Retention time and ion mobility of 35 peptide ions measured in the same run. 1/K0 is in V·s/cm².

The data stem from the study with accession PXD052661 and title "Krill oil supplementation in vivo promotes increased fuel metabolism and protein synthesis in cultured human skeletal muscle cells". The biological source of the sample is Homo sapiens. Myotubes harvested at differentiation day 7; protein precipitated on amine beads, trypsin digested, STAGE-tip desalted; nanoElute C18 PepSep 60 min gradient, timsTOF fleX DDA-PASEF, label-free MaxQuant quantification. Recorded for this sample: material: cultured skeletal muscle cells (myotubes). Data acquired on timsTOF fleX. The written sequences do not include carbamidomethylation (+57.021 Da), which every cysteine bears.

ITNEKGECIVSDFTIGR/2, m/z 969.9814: 28.0 min, 1/K0 1.072
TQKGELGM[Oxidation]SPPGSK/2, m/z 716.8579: 13.7 min, 1/K0 0.936
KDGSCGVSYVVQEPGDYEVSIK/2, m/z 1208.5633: 28.6 min, 1/K0 1.154
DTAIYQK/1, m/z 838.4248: 9.4 min, 1/K0 1.216
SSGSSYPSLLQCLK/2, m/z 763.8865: 32.7 min, 1/K0 0.958
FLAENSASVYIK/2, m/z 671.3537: 26.3 min, 1/K0 0.910
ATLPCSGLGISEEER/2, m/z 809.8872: 25.1 min, 1/K0 0.956
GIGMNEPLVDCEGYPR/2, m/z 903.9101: 29.6 min, 1/K0 1.023
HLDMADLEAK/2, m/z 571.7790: 18.7 min, 1/K0 0.861
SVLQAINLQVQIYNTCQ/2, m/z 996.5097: 50.3 min, 1/K0 1.079
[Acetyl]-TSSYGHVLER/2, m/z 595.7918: 18.1 min, 1/K0 0.863
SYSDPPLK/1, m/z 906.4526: 12.3 min, 1/K0 1.261
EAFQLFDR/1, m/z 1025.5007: 30.2 min, 1/K0 1.276
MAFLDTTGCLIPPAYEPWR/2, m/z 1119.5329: 54.1 min, 1/K0 1.145
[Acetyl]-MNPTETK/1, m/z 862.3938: 13.1 min, 1/K0 1.235
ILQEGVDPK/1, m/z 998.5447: 13.0 min, 1/K0 1.275
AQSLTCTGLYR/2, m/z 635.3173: 18.5 min, 1/K0 0.860
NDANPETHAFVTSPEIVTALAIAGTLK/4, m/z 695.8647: 54.7 min, 1/K0 0.875
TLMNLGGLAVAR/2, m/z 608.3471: 34.7 min, 1/K0 0.874
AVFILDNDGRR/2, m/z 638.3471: 20.8 min, 1/K0 0.893
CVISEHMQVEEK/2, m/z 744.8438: 15.2 min, 1/K0 0.948
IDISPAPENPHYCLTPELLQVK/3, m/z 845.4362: 39.7 min, 1/K0 0.925
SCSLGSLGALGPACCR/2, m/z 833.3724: 27.9 min, 1/K0 0.977
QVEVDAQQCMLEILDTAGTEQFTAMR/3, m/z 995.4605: 56.3 min, 1/K0 1.058
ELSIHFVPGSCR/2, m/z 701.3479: 25.2 min, 1/K0 0.925
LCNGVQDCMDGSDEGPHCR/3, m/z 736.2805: 13.2 min, 1/K0 0.886
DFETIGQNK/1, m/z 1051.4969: 15.8 min, 1/K0 1.275
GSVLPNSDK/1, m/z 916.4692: 10.1 min, 1/K0 1.266
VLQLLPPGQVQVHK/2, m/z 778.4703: 27.9 min, 1/K0 0.984
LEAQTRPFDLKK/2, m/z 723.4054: 14.2 min, 1/K0 0.942
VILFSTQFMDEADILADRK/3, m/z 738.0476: 50.1 min, 1/K0 0.910
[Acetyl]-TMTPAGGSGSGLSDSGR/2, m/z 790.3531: 18.3 min, 1/K0 0.949
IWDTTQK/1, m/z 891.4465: 10.9 min, 1/K0 1.260
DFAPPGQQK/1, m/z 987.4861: 12.5 min, 1/K0 1.271
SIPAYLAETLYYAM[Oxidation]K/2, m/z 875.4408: 46.1 min, 1/K0 1.073